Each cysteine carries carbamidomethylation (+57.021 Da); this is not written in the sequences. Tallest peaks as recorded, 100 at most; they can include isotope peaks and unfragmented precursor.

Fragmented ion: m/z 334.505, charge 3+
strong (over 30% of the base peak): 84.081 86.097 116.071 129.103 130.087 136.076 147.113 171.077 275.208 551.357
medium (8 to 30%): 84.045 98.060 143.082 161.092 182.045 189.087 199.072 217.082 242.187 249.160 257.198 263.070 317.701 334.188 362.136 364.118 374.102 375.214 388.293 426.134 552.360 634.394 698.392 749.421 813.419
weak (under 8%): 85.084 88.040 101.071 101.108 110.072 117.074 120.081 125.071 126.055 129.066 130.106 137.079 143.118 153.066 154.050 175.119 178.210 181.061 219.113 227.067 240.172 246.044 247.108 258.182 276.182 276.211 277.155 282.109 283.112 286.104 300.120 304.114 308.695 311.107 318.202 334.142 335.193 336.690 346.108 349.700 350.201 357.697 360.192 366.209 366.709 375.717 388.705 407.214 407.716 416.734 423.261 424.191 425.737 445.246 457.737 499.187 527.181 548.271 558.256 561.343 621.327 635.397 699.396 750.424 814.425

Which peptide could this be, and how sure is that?
STDM[Oxidation]YIKK (secure)

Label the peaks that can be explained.
- 147.113: y1
- 275.208: y2
- 388.293: y3
- 551.357: y4
- 276.182: y4++
- 698.392: y5
- 349.700: y5++
- 813.419: y6
- 407.214: y6++
- 457.737: y7++
- 189.087: b2
- 304.114: b3
- 129.103: y1-H2O
- 130.087: y1-NH3
- 257.198: y2-H2O
- 258.182: y2-NH3
- 634.394: y5-CH4SO
- 317.701: y5-CH4SO++
- 749.421: y6-CH4SO
- 375.214: y6-CH4SO++
- 425.737: y7-CH4SO++
- 171.077: b2-H2O
- 286.104: b3-H2O
- 161.092: a2
- 346.108: int TDM[Oxidation]-H2O
- 364.118: int TDM[Oxidation]
- 424.191: int M[Oxidation]YI
- 426.134: int DM[Oxidation]Y
- 527.181: int TDM[Oxidation]Y
- 84.081: immonium K-NH3
- 86.097: immonium L/I
- 88.040: immonium D
- 101.108: immonium K
- 136.076: immonium Y
- 85.084: immonium K-NH3 13C
- 130.106: y1-H2O 13C
- 137.079: immonium Y 13C
- 276.211: y2 13C
- 318.202: y5-CH4SO++ 13C
- 350.201: y5++ 13C
- 375.717: y6-CH4SO++ 13C
- 407.716: y6++ 13C
- 552.360: y4 13C
- 635.397: y5-CH4SO 13C
- 699.396: y5 13C
- 750.424: y6-CH4SO 13C
- 814.425: y6 13C

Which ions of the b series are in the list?
b2 and b3.